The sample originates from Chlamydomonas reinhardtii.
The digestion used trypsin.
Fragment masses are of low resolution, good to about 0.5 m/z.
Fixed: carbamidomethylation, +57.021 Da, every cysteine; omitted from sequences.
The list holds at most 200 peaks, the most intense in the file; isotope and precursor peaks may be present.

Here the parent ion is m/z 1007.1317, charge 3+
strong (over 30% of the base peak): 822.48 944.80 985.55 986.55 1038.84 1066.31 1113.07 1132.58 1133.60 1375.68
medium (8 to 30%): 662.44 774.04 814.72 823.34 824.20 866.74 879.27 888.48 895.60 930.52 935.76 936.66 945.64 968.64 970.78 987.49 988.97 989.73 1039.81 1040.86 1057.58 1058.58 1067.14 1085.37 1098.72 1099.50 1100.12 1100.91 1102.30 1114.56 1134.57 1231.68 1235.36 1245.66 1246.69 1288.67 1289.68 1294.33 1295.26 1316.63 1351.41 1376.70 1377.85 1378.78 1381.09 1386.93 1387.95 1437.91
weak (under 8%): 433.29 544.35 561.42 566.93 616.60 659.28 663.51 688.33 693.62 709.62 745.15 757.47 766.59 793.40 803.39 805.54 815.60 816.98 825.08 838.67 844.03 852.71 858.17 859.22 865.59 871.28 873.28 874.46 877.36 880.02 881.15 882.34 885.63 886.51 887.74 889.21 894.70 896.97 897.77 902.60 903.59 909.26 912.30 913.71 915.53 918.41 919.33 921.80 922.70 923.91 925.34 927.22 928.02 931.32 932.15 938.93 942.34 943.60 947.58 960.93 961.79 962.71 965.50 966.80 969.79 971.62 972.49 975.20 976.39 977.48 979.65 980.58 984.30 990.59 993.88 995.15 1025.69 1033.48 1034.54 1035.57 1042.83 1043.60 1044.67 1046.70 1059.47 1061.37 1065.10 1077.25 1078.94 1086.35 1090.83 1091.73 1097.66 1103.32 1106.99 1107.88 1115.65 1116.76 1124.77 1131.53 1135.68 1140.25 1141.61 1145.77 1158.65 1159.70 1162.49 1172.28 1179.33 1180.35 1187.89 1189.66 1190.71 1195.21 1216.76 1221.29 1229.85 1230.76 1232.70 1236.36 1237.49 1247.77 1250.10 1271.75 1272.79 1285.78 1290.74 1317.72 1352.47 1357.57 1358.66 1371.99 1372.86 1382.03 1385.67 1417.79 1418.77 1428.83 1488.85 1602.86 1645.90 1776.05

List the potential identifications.
MKPEMWDDVIATNLSGVFYCTQNATK - 99%

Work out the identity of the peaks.
433.29 y4, 561.42 y5 +Q, 662.44 y6 +T, 822.48 y7 +C, 985.55 y8 +Y, 1231.68 y10 +VF, 1288.67 y11 +G, 1375.68 y12 +S, 1488.85 y13 +L, 1602.86 y14 +N, 1381.09 y24^2, 803.39 b6, 918.41 b7 +D, 1033.48 b8 +D, 1245.66 b10 +VI, 1316.63 b11 +A, 1417.79 b12 +T, 866.74 b15^2 +NLS, 1294.33 b22^2, 1351.41 b23^2 +N, 1386.93 b24^2 +A, 935.76 b17-H2O^2 or y17-H2O^2, 944.80 y17^2 or b17^2, 1114.56 b9-H2O or y9-H2O, 1132.58 y9 or b9, 663.51 y6 13C, 823.34 y7 13C, 986.55 y8 13C, 1232.70 y10 13C, 1246.69 b10 13C, 1289.68 y11 13C, 1317.72 b11 13C, 1376.70 y12 13C

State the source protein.
3-oxoacyl-[acyl-carrier-protein] reductase (CHLRE_03g172000v5, Q84X75), residues 176 to 201.

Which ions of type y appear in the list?
y4, y5, y6, y7, y8, y10, y11, y12, y13, y14 and y24.

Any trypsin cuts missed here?
No missed cleavages.

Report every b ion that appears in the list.
b6, b7, b8, b10, b11, b12, b15, b22, b23 and b24.